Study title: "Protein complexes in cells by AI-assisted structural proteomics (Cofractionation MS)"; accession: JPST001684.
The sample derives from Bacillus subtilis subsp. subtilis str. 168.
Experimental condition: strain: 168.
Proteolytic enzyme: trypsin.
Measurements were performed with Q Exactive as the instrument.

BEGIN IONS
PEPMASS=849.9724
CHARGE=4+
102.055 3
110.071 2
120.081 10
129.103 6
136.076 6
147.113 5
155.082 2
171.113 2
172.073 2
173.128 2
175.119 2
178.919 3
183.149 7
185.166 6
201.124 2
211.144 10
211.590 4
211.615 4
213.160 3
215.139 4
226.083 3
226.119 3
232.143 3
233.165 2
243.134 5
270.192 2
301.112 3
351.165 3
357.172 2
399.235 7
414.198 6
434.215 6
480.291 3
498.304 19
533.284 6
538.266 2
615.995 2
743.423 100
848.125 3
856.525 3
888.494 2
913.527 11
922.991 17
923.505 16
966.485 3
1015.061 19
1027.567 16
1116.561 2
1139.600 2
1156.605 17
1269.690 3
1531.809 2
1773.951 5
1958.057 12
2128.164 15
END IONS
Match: VGNKVPLIAVGSIHSADDALAVIENGIPLVAMGR
Reliability: 90%
Also possible: nothing close
Modifications: none; Calculated mass: 3395.8599 Da; Error: +0.2 ppm; Cleavages seen: 15 of 33; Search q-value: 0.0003; Protein: Probable NADH-dependent flavin oxidoreductase YqiG (yqiG, P54524); Taxon: Bacillus subtilis; Order not fixed by the main ion series: V1-K4, P6-D18, G26-I27, P28-L29, A31-M32
Ion assignments:
mz,ion
175.119,y1
232.143,y2
434.215,y4
533.284,y5
743.423,y7
913.527,y9
1027.567,y10
1156.605,y11
1269.690,y12
399.235,b4
498.304,b5
1773.951,b18
922.991,b19 2+
1958.057,b20
1015.061,b21 2+
2128.164,b22
1139.600,y11-NH3
480.291,b5-H2O
129.103,a2
171.113,internal AV
172.073,internal GN
173.128,internal SI-CO
183.149,internal PL-CO
185.166,internal VI-CO
201.124,internal SI
211.144,internal PL
213.160,internal VI
215.139,internal IE-CO
243.134,internal IE
301.112,internal ENG
414.198,internal IENG
102.055,immonium E
110.071,immonium H